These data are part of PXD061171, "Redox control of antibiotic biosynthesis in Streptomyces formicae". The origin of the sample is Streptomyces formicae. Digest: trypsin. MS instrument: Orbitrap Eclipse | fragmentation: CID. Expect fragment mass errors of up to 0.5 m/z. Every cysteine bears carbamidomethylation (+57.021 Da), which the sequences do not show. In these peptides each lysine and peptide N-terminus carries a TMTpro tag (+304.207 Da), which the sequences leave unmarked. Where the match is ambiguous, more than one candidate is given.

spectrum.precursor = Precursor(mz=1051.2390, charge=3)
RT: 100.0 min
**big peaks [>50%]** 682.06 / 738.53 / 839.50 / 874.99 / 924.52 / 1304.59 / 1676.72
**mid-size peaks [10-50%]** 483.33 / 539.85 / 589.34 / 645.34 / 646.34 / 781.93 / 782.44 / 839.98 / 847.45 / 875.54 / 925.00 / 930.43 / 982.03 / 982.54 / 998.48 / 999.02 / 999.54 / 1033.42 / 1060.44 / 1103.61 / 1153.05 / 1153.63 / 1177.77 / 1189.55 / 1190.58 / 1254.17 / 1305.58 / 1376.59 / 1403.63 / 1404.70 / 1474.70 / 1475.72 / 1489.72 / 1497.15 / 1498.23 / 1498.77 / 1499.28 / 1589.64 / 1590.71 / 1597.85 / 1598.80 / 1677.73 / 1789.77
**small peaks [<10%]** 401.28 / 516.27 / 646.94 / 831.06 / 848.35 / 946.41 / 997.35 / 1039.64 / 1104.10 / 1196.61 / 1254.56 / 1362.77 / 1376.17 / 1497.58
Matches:
* KLDLVNAISDAVDENVSDEDILR: secure
Molecular formula: C123[13C]14H229N31[15N]4O48 | Calculated monoisotopic mass: 3150.6905 Da | Backbone bonds with an ion: 19 of 22 | Organism: Streptomyces formicae | Precursor neutral mass: 3150.695 Da
Interpreted peaks:
  401.28 y3+
  483.33 b3++
  516.27 y4+
  539.85 b4++
  589.34 b5++
  645.34 y5+
  646.34 b6++
  682.06 b7++
  782.44 b9++
  839.98 b10++
  847.45 y7+
  848.35 y7+ iso1
  874.99 b11++
  924.52 b12++
  946.41 y8+
  982.03 b13++
  1060.44 y9+
  1103.61 b15++
  1153.05 b16++
  1177.77 b5+
  1189.55 y10+
  1190.58 y10+ iso1
  1196.61 b17++
  1254.17 b18++
  1304.59 y11+
  1305.58 y11+ iso1
  1362.77 b7+
  1376.59 b20++
  1403.63 y12+
  1404.70 y12+ iso1
  1474.70 y13+
  1475.72 y13+ iso1
  1489.72 b22++
  1589.64 y14+
  1590.71 y14+ iso1
  1676.72 y15+
  1677.73 y15+ iso1
  1789.77 y16+